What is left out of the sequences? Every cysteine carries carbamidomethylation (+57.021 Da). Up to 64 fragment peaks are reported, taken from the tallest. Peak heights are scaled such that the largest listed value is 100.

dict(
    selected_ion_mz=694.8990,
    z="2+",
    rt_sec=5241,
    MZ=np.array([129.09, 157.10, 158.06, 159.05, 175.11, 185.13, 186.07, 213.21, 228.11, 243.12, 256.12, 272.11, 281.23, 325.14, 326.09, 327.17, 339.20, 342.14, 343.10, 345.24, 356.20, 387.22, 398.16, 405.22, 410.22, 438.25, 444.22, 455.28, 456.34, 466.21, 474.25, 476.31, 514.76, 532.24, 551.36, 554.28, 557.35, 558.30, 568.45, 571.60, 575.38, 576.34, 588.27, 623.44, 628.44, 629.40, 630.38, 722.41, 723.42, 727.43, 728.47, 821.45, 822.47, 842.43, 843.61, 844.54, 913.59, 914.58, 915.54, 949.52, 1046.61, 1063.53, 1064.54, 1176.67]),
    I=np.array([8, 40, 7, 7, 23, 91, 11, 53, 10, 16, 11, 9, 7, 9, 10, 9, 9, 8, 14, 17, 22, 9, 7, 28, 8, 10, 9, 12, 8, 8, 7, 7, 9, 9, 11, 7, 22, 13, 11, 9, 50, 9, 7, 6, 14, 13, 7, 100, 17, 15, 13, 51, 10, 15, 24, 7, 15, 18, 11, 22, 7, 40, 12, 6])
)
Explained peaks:
y1-H2O 157.10
y1 175.11
a2 185.13
b2 213.21
y3-H2O 387.22
y3 405.22
y9++ 532.24
b5-NH3 551.36
y5-H2O 557.35
b5 568.45
y5 575.38
y5 isotope 576.34
y6 722.41
y6 isotope 723.42
y7 821.45
y7 isotope 822.47
y8 949.52
y9-NH3 1046.61
y9 1063.53
y9 isotope 1064.54
y10 1176.67
Best candidate: LVINQVFGITER - 99%
Modifications: none
Cleavages seen: 8 of 11
Precursor neutral mass: 1387.783 Da
Residues the ladder does not order: L1-V2, G8-I9, T10-E11

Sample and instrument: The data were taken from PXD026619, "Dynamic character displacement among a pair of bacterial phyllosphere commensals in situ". Organisms in this study: Rhizobium sp. Leaf68 and Sphingomonas sp. Leaf257. Digestion enzyme: trypsin. Acquired on Orbitrap Fusion with HCD. Fragments were measured at unit resolution, so match them within 0.5 m/z.